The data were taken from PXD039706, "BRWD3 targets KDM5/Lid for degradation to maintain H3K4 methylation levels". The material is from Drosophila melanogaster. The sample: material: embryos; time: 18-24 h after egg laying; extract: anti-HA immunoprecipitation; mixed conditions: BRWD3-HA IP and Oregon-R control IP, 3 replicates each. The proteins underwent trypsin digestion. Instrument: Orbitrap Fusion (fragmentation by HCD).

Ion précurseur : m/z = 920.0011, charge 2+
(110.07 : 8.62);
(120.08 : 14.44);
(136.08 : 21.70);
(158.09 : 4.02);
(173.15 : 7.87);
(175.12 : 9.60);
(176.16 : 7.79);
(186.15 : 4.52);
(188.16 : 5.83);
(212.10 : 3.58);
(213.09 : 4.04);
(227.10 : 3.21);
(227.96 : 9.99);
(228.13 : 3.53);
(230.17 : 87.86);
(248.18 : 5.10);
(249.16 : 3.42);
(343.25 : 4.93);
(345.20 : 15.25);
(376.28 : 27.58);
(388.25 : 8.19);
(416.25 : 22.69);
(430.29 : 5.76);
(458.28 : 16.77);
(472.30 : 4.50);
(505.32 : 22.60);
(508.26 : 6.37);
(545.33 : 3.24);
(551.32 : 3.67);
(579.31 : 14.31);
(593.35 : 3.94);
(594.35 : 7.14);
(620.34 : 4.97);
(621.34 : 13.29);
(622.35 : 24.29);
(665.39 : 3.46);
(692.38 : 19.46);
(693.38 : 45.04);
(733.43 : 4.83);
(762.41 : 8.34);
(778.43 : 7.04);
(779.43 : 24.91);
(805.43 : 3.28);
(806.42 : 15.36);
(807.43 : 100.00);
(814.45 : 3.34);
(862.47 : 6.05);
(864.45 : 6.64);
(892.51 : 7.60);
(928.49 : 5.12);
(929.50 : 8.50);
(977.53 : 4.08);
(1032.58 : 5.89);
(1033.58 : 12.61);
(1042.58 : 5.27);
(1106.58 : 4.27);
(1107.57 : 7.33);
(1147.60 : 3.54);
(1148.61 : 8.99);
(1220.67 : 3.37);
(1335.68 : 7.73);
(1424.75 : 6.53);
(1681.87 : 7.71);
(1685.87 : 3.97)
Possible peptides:
#1 [TMT6plex]-WYIDGIEIDEK[TMT6plex] (near certain, 99%)
Mods: a TMT 6/10/11-plex tag on the N-terminus and a TMT 6/10/11-plex tag on K11; Elemental formula: C80[13C]8H133N15[15N]2O25; Calculated monoisotopic mass: 1837.9868 Da; Mass error: +0.5 ppm; From protein: Protein Obscurin (Obsc, A8DYP0); Stretches of unproven order: none
Interpreted peaks:
mz,ion
376.28,y1
505.32,y2
620.34,y3
733.43,y4
862.47,y5
1032.58,y7
1147.60,y8
416.25,b1
579.31,b2
807.43,b4
864.45,b5
977.53,b6
1106.58,b7
388.25,a1
551.32,a2
779.43,a4
136.08,immonium Y
230.17,cleaved tag